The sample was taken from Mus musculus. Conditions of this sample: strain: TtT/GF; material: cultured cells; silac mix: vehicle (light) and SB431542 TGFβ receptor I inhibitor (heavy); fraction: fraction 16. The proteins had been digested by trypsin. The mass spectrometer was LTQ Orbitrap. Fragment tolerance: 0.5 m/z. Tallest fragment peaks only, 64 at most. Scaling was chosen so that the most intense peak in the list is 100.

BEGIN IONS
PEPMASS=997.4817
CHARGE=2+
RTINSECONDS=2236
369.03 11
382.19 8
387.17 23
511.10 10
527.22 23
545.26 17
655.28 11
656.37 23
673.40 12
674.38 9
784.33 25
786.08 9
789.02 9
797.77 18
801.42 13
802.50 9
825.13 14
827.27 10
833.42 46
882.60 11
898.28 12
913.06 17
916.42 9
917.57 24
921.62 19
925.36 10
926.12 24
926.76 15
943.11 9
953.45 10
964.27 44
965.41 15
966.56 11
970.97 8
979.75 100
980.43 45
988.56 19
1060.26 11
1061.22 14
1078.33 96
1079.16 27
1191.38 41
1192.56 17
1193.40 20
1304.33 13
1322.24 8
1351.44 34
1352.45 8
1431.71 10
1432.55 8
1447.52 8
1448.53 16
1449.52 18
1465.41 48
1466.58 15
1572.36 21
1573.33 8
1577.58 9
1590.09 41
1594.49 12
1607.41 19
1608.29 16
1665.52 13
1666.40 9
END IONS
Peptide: AASVAENC[+57.0215]INYQQGTPHK[+6.0201]
Estimated confidence: very strong
Modified residues: carbamidomethylation on C8 and a heavy SILAC label on K18 | Molecular formula: C77[13C]6H130N26O29S | Calculated monoisotopic mass: 1992.9419 Da | Precursor mass error: +3.5 ppm | Bond coverage: 11 of 17 | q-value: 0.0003 | From protein: Latexin (Lxn, P70202) | Residues: 13-30 | Observed mass: 1992.949 Da | Order not shown by the fragments: A1-V4, G14-T15, P16-K18
Peak identities:
mz,ion
369.03,y3-H2O
382.19,b5-H2O
387.17,y3
511.10,b6-H2O
545.26,y5
673.40,y6
786.08,b8-NH3
797.77,y13++
801.42,y7
833.42,y14++
898.28,b9-H2O
916.42,b9
964.27,y8
965.41,y8 isotope
988.56,parent-H2O++
1060.26,y9-H2O
1078.33,y9
1079.16,y9 isotope
1191.38,y10
1192.56,y10 isotope
1193.40,b11
1304.33,b12-NH3
1351.44,y11
1352.45,y11 isotope
1447.52,y12-H2O
1448.53,y12-NH3
1449.52,b13
1465.41,y12
1466.58,y12 isotope
1577.58,y13-NH3
1594.49,y13
1607.41,b15
1608.29,b15 isotope
1665.52,y14
1666.40,y14 isotope